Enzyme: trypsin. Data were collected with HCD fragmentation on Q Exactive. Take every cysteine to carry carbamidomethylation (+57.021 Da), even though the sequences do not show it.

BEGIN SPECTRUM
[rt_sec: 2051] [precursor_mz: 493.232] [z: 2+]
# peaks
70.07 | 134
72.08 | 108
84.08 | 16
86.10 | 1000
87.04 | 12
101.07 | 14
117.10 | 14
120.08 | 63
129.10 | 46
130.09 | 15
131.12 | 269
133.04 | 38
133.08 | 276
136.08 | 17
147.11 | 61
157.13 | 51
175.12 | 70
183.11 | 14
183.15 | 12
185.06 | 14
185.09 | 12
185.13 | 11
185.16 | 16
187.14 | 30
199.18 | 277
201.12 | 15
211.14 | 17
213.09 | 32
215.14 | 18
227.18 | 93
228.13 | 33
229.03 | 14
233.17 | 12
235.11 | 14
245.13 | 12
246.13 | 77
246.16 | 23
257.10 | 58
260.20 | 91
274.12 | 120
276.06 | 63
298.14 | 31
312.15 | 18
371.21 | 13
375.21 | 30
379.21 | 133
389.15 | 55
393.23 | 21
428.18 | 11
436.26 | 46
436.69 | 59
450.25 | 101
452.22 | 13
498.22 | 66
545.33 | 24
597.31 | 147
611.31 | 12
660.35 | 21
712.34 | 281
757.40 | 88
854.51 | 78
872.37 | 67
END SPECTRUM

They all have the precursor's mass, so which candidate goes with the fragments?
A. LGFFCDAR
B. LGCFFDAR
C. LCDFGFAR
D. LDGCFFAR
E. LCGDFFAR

LCDFGFAR, candidate C.

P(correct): 99%
Fragment assignments:
m/z 86.10: L/I immonium
m/z 120.08: F immonium
m/z 133.04: C(cam) immonium
m/z 175.12: y1
m/z 246.13: a2
m/z 246.16: y2
m/z 274.12: b2
m/z 276.06: int CD
m/z 389.15: b3
m/z 393.23: y3
m/z 436.69: y7^2+
m/z 450.25: y4
m/z 597.31: y5
m/z 712.34: y6
m/z 872.37: y7